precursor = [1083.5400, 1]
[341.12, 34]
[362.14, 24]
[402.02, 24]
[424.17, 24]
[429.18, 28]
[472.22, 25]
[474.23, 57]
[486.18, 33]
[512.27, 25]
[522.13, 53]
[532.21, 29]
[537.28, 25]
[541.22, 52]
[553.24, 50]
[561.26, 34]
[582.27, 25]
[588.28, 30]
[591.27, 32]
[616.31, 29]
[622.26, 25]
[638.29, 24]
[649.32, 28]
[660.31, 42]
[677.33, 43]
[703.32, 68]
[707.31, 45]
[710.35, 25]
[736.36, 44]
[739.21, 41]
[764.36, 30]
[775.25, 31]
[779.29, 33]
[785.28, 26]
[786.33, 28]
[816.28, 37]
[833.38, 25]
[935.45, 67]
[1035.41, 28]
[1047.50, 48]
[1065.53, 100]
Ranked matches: {"KTFNWSSTL": "probable"}
Modified residues: none
Error: -6.4 ppm
Bond coverage: 3 of 8
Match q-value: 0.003
Precursor neutral mass: 1082.533 Da
Stretches of unproven order: K1-F3, N4-W5, S7-L9
Fragment annotation:
b4-NH3	474.23
b5-NH3	660.31
b5	677.33
y6	707.31
b6	764.36
b7-H2O	833.38
b8-NH3	935.45
p-H2O	1065.53

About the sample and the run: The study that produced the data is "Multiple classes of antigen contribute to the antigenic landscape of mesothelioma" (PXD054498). The sample comes from Homo sapiens. Experimental condition: material: pleural effusion cells; clinical group: epithelioid malignant pleural mesothelioma; extract: HLA class I peptides (W6/32 immunoprecipitation). Enzyme field: none; sample not digested. The instrument in this experiment was Bruker Daltonics timsTOF series.